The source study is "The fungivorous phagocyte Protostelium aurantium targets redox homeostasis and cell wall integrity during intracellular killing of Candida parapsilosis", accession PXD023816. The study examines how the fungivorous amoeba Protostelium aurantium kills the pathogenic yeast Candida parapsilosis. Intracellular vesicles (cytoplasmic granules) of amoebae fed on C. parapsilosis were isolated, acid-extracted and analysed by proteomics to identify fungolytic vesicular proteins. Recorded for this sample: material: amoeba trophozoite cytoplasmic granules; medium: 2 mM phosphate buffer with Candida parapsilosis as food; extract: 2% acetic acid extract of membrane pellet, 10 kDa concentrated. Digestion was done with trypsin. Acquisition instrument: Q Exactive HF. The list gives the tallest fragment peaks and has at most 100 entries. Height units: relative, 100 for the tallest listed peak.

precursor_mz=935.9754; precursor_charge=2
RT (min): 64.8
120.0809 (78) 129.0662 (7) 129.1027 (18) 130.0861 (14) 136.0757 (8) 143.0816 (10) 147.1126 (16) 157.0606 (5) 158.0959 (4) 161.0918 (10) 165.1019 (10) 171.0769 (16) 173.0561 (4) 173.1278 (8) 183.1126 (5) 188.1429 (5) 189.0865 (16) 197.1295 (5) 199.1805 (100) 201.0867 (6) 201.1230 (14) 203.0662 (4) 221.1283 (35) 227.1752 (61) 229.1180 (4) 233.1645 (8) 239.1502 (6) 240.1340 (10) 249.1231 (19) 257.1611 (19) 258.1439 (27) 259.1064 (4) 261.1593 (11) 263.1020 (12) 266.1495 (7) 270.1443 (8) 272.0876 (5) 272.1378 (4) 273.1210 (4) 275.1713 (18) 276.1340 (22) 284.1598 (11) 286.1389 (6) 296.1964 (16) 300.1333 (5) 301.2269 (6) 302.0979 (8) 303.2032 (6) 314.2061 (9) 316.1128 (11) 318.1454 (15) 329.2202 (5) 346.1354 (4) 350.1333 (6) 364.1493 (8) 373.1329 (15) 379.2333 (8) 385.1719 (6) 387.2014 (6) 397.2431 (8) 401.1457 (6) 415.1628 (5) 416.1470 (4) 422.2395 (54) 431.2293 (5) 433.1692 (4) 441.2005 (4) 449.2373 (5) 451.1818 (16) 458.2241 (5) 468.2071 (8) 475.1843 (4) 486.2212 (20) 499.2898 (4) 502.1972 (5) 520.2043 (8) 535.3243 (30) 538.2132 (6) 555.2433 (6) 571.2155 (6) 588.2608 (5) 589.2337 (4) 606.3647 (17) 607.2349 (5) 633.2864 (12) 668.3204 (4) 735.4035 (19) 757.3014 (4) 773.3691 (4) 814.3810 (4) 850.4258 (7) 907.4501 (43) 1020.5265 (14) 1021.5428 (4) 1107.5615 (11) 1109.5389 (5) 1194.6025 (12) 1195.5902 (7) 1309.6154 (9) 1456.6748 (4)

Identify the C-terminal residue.
Lysine, K.

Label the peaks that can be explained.
147.1126 y1+
275.1713 y2+
422.2395 y3+
535.3243 y4+
606.3647 y5+
735.4035 y6+
850.4258 y7+
907.4501 y8+
1020.5265 y9+
1107.5615 y10+
1194.6025 y11+
1309.6154 y12+
1456.6748 y13+
227.1752 b2+
314.2061 b3+
129.1027 y1-H2O+
130.0861 y1-NH3+
257.1611 y2-H2O+
258.1439 y2-NH3+
814.3810 y15-NH3++
296.1964 b3-H2O+
397.2431 b4-H2O+
199.1805 a2+
161.0918 internal ST-CO
171.0769 internal ST-H2O
173.0561 internal GD
173.1278 internal LS-CO
183.1126 internal LS-H2O
189.0865 internal ST
201.0867 internal EA
201.1230 internal LS
203.0662 internal DS
221.1283 internal TF-CO
233.1645 internal LF-CO
249.1231 internal TF
261.1593 internal LF
263.1020 internal FD
276.1340 internal FQ
286.1389 internal IGD
302.0979 internal GDE
316.1128 internal DEA
350.1333 internal FDS
364.1493 internal TFD
373.1329 internal GDEA
449.2373 internal LSTF
451.1818 internal STFD
120.0809 imm(F)

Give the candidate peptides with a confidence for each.
  LLSTFDSSIGDEALFQK [0.99]

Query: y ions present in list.
y1, y2, y3, y4, y5, y6, y7, y8, y9, y10, y11, y12 and y13.

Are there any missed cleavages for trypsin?
No site was missed.

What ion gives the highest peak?
Identity of m/z 199.1805: a2+ - the first 2 residues (LL), charge 1+, minus CO.